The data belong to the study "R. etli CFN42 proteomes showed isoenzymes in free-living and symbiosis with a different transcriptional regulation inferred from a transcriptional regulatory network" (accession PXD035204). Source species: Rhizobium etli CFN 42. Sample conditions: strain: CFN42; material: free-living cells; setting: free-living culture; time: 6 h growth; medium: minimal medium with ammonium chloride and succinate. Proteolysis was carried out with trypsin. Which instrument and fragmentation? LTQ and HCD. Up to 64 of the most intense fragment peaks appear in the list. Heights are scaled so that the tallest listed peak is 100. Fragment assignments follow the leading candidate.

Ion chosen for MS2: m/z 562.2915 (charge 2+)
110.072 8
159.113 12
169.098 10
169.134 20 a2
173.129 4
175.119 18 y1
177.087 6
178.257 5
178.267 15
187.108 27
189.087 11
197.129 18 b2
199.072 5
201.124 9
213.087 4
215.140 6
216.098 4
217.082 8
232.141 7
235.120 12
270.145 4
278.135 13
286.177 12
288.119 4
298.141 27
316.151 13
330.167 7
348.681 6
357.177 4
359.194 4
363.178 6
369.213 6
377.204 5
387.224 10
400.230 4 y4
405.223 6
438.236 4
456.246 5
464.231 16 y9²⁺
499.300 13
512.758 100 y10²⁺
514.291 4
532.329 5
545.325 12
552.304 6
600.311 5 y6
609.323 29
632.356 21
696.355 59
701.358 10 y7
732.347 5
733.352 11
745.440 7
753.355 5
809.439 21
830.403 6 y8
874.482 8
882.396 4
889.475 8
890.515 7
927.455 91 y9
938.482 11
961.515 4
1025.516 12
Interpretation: VPPETAEGAPR
Assignment confidence: secure
Lower-ranked matches: none found
Modified residues: none; Chemical formula: C48H78N14O17; Mass error: +1.3 ppm; Explained intensity: 35%; Protein match: Probable transcriptional regulator protein, AraC family (RHE_CH02611, Q2K703); Species: Rhizobium etli; Observed mass: 1122.568 Da; Stretches of unproven order: A6-E7, G8-P10